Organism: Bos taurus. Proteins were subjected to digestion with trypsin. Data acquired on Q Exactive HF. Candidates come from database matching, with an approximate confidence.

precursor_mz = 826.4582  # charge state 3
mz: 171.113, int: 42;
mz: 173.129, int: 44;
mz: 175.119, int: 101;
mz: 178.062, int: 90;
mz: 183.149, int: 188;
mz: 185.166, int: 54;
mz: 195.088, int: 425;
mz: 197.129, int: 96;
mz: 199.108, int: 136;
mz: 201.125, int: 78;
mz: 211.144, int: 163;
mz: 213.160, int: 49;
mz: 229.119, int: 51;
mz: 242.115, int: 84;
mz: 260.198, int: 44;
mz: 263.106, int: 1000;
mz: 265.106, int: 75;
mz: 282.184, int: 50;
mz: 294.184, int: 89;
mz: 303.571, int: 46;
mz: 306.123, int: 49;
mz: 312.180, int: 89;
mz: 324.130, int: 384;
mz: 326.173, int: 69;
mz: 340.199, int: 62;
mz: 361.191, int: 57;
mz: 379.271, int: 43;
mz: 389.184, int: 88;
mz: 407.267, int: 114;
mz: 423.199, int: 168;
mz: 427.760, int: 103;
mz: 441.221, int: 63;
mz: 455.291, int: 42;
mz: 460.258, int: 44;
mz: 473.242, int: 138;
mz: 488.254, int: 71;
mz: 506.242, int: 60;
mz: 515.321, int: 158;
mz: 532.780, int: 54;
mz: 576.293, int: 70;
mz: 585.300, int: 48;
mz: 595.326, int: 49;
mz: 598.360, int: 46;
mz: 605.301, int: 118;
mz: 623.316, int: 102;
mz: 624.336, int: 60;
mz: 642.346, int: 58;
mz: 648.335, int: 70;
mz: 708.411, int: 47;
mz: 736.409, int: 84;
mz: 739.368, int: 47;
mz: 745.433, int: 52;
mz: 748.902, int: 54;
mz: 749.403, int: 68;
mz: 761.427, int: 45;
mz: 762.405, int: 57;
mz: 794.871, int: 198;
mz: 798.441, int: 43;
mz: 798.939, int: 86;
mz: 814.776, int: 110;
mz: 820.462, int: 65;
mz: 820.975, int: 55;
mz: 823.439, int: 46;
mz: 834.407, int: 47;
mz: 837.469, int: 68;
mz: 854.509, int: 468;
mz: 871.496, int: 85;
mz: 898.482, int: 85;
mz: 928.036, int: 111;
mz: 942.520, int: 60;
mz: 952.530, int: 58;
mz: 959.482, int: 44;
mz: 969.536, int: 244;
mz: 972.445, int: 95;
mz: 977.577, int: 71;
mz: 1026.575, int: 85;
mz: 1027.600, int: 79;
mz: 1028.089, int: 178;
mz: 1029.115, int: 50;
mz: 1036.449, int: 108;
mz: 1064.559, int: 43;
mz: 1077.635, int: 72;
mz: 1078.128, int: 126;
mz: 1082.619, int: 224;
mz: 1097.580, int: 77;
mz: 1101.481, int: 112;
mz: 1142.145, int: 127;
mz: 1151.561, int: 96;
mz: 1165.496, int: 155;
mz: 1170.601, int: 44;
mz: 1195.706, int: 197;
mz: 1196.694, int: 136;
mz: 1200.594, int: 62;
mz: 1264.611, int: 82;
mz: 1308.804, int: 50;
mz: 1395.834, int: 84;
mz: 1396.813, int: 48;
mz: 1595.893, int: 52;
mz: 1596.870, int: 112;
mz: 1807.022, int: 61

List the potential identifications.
{"GHEVTVLTSSASILIDPNKPSAIK": "very strong"}

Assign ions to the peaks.
VL-CO internal 185.166
b(2)+ 195.088
y(4)-NH3++ 201.125
VL internal 213.160
EV internal 229.119
y(2)+ 260.198
b(3)-H2O+ 306.123
b(3)+ 324.130
IDP internal 326.173
PNK internal 340.199
b(4)+ 423.199
y(8)++ 427.760
ILID internal 455.291
b(5)-H2O+ 506.242
y(5)+ 515.321
b(11)-H2O++ 532.780
b(12)-H2O++ 576.293
b(12)++ 585.300
a(6)+ 595.326
y(11)++ 598.360
b(6)-H2O+ 605.301
b(6)+ 623.316
a(7)+ 708.411
b(7)+ 736.409
parent-H2O+++ 820.462
y(16)++ 820.975
y(8)-NH3+ 837.469
y(8)+ 854.509
y(17)++ 871.496
y(18)++ 928.036
y(9)-NH3+ 952.530
y(9)+ 969.536
y(19)++ 977.577
y(20)++ 1028.089
b(11)-H2O+ 1064.559
y(21)++ 1077.635
y(21)++ isotope 1078.128
y(10)+ 1082.619
y(22)++ 1142.145
b(12)-H2O+ 1151.561
y(11)+ 1195.706
y(12)+ 1308.804
y(13)+ 1395.834

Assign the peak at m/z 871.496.
At m/z 871.496: y(17)++, corresponding to the last 17 residues (TSSASILIDPNKPSAIK), charge 2+.

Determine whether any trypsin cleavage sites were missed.
Count: 0.

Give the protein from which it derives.
UDP-glucuronosyltransferase (LOC100138004, E1BBB3), residues 53 to 76.

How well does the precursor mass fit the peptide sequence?
The error is -0.4 ppm, given a calculated m/z of 826.4585.